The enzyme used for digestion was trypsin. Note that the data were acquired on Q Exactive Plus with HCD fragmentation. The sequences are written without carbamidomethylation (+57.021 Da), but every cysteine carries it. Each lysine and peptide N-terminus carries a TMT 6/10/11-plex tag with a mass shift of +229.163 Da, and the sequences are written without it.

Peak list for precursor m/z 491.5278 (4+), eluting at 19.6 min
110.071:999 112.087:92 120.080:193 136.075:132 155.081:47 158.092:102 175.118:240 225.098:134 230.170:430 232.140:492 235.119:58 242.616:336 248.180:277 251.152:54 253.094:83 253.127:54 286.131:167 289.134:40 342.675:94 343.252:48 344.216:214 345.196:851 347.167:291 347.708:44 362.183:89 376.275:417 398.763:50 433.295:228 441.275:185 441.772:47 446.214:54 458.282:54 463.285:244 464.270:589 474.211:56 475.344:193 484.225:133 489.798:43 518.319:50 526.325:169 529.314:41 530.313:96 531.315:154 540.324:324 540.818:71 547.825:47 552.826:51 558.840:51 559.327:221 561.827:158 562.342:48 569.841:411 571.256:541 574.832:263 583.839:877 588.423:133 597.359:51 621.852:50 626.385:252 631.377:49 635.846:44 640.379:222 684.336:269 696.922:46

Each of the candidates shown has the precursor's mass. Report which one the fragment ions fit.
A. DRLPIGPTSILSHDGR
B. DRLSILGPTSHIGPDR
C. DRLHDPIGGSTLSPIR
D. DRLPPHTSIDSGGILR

Candidate A, DRLPIGPTSILSHDGR.

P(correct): 99%
Labelled peaks: 110.071 is immonium H, 112.087 is immonium R-NH3, 155.081 is int(GP), 158.092 is y1-NH3, 175.118 is y1, 225.098 is int(SH), 230.170 is tag ion, 232.140 is y2, 242.616 is y4(2+), 251.152 is b2(2+), 253.094 is int(HD), 286.131 is y5(2+), 342.675 is y6(2+), 345.196 is b1, 347.167 is y3, 347.708 is b4-NH3(2+), 441.275 is b6(2+), 484.225 is y4, 489.798 is b7(2+), 531.315 is b8-H2O(2+), 540.324 is b8(2+), 571.256 is y5, 574.832 is b9-H2O(2+), 583.839 is b9(2+), 597.359 is b3-NH3, 631.377 is b10-H2O(2+), 640.379 is b10(2+), 684.336 is y6, 696.922 is b11(2+)